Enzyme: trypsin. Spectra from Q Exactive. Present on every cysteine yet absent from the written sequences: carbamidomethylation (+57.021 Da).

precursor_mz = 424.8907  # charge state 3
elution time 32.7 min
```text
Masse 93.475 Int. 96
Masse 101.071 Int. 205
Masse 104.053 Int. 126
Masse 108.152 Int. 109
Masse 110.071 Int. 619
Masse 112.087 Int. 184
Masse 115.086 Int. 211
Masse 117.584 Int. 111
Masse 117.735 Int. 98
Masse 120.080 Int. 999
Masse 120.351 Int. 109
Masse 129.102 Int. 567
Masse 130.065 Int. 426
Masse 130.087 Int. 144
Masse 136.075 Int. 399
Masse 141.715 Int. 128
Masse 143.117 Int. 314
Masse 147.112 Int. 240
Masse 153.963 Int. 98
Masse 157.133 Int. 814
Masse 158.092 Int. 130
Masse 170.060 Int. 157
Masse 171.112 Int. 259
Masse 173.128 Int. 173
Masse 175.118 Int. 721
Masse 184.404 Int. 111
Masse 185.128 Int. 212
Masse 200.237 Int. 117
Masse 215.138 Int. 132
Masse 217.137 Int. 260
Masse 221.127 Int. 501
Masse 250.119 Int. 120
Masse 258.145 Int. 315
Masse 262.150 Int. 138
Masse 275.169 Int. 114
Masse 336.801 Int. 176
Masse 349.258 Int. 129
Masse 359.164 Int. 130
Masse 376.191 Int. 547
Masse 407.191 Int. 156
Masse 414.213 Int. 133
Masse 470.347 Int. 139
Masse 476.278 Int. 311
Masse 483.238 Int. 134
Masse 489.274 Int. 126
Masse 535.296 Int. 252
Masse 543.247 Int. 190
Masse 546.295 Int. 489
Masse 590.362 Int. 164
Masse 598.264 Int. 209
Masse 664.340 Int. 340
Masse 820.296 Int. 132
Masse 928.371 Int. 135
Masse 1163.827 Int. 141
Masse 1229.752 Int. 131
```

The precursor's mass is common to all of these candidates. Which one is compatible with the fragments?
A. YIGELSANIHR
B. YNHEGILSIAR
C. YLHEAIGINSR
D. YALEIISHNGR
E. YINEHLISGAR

C, which is YLHEAIGINSR.

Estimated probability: 0.99
Fragment ions: {"110.071": "H immonium", "112.087": "R-NH3 immonium", "136.075": "Y immonium", "158.092": "y1-NH3", "175.118": "y1", "262.150": "y2", "359.164": "y3-NH3", "376.191": "y3", "414.213": "b3", "489.274": "y4", "543.247": "b4", "546.295": "y5"}